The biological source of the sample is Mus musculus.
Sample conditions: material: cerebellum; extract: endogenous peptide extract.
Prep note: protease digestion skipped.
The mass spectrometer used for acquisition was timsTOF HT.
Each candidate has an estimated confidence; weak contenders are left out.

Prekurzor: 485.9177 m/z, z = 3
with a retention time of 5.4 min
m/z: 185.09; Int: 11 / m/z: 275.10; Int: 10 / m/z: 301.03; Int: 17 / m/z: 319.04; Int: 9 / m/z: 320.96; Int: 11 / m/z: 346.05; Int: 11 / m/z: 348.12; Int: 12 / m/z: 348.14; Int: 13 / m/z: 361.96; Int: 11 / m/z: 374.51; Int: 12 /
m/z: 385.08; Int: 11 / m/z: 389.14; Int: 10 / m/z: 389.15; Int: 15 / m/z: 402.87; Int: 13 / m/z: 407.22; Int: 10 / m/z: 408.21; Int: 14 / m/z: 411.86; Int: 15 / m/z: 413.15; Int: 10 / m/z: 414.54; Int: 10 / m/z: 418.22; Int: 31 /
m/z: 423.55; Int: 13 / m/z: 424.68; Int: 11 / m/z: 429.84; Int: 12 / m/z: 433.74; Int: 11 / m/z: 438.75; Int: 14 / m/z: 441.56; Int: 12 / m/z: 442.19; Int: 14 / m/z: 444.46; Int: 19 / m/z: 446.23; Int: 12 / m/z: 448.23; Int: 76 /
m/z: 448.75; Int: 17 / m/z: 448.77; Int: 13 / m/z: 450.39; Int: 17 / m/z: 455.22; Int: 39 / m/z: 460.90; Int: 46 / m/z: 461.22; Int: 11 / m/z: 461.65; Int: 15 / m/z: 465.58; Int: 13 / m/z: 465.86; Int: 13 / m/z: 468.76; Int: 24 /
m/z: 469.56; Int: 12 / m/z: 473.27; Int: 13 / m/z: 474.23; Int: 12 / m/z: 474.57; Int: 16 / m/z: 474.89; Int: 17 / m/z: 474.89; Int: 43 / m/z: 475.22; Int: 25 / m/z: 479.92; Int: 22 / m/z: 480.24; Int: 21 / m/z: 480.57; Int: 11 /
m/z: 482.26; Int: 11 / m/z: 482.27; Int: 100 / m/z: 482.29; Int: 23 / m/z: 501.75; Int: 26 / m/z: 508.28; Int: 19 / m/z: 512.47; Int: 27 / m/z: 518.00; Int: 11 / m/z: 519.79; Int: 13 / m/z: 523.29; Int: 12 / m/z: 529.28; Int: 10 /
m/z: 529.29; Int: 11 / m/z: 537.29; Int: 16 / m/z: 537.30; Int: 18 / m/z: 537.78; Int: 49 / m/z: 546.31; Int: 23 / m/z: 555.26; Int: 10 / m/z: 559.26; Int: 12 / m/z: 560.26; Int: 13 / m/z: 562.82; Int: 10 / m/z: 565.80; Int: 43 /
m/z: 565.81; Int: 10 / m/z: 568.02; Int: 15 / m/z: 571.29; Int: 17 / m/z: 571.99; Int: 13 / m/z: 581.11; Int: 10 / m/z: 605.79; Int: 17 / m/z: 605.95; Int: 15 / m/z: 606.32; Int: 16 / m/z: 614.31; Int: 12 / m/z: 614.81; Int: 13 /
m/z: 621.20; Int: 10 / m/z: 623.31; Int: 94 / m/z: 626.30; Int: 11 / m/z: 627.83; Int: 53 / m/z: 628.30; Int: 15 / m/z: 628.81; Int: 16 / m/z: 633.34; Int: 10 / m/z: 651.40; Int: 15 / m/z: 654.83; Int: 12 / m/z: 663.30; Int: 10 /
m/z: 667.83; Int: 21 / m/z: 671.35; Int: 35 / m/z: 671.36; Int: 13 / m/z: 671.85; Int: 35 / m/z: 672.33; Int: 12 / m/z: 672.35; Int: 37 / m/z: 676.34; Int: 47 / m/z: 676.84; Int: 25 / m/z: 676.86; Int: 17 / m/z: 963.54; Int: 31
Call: NSYQPTNKGRYK (near certain)
Mods: none
Elemental formula: C63H98N20O20
Intensity explained: 25%
Precursor neutral mass: 1454.731 Da
Order not fixed by the main ion series: T6-N7, G9-K12
Labelled peaks: 523.29: y4 | 651.40: y5 | 433.74: y7(2+) | 963.54: y8 | 482.27: y8(2+) | 546.31: y9(2+) | 627.83: y10(2+) | 671.35: y11(2+) | 473.27: y8-H2O(2+) | 537.30: y9-H2O(2+) | 537.78: y9-NH3(2+) | 348.12: b3-NH3 | 479.92: precursor-H2O(3+) | 480.24: precursor-NH3(3+) | 671.85: y11(2+) isotope | 672.35: y11(2+) 2nd isotope